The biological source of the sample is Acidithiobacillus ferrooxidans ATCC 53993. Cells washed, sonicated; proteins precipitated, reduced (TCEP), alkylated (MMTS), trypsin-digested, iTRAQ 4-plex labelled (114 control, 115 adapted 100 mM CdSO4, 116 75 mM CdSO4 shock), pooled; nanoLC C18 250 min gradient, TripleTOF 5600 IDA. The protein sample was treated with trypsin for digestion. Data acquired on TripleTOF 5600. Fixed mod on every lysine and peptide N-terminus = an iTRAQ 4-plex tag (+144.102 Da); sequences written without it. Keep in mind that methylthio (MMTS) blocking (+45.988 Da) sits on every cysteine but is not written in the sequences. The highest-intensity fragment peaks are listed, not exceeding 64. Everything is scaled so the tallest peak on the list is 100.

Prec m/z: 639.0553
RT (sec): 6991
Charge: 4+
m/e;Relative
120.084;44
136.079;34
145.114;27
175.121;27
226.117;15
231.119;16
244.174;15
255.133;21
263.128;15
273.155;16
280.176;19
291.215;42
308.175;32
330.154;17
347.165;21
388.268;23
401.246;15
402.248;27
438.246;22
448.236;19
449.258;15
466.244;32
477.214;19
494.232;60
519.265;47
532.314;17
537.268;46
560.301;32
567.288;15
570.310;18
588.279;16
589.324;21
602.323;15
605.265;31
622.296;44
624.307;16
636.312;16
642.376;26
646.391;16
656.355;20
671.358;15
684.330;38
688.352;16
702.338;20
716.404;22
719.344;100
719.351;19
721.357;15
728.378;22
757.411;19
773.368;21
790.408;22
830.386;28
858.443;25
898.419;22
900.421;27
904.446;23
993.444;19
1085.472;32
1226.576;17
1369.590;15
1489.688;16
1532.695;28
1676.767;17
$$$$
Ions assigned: 175.121 [y1+], 280.176 [a1+], 308.175 [b1+], 347.165 [y3+], 438.246 [a3+], 448.236 [b3-H2O+], 466.244 [b3+], 477.214 [y4-NH3+], 494.232 [y4+], 519.265 [b4-H2O+], 605.265 [y5-NH3+], 622.296 [y5+], 719.351 [y6+], 773.368 [y7-NH3+], 830.386 [b14-NH3++], 904.446 [b7+], 1676.767 [b14+]
Interpretation: YASAFYGPFRDAADSAPQFGDR, high, 90%
Modified residues: only the fixed ones; Precursor mass error: +3.1 ppm; Bond coverage: 9 of 21